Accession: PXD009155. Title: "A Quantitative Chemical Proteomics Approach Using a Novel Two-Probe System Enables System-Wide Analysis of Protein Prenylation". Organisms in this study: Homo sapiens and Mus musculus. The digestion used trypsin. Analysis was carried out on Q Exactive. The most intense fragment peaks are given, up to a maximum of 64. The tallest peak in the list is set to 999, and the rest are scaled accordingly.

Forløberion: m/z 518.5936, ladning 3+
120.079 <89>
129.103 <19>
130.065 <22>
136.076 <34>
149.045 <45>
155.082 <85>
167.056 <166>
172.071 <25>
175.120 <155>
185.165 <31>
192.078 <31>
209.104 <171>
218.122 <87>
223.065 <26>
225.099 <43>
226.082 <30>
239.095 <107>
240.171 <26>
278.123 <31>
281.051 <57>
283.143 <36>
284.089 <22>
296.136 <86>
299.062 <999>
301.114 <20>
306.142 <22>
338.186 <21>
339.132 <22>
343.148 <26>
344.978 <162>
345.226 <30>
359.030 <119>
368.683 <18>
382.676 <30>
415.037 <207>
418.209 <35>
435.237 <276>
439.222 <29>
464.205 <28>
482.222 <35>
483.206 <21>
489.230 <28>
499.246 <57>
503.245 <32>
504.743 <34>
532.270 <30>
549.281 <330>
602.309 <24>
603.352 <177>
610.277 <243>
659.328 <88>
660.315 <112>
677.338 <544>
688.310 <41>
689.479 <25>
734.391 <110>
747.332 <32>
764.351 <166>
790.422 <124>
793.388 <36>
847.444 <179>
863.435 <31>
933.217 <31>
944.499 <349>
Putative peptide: AHSWQPGIQNPYR
Confidence in the match: 99%
Alternative assignments: none close
Chemical formula: C70H100N22O19
Share of listed intensity explained: 52%
Cleavages seen: 11 of 12
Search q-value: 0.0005
Measured neutral mass: 1552.759 Da
Assignments:
120.079 <89> unassigned
129.103 <19> unassigned
130.065 <22> unassigned
136.076 <34> imm(Y)
149.045 <45> unassigned
155.082 <85> PG internal
167.056 <166> unassigned
172.071 <25> unassigned
175.120 <155> y1
185.165 <31> unassigned
192.078 <31> unassigned
209.104 <171> b2
218.122 <87> y3++
223.065 <26> unassigned
225.099 <43> HS internal
226.082 <30> unassigned
239.095 <107> unassigned
240.171 <26> unassigned
278.123 <31> b3-H2O
281.051 <57> unassigned
283.143 <36> QPG internal
284.089 <22> unassigned
296.136 <86> b3
299.062 <999> unassigned
301.114 <20> unassigned
306.142 <22> unassigned
338.186 <21> y2
339.132 <22> unassigned
343.148 <26> unassigned
344.978 <162> unassigned
345.226 <30> unassigned
359.030 <119> unassigned
368.683 <18> unassigned
382.676 <30> b7++
415.037 <207> unassigned
418.209 <35> y3-NH3
435.237 <276> y3
439.222 <29> b8++
464.205 <28> b4-H2O
482.222 <35> b4
483.206 <21> unassigned
489.230 <28> unassigned
499.246 <57> unassigned
503.245 <32> b9++
504.743 <34> unassigned
532.270 <30> unassigned
549.281 <330> y4
602.309 <24> unassigned
603.352 <177> unassigned
610.277 <243> b5
659.328 <88> unassigned
660.315 <112> y5-NH3
677.338 <544> y5
688.310 <41> unassigned
689.479 <25> unassigned
734.391 <110> unassigned
747.332 <32> b7-NH3
764.351 <166> b7
790.422 <124> y6
793.388 <36> unassigned
847.444 <179> y7
863.435 <31> unassigned
933.217 <31> unassigned
944.499 <349> y8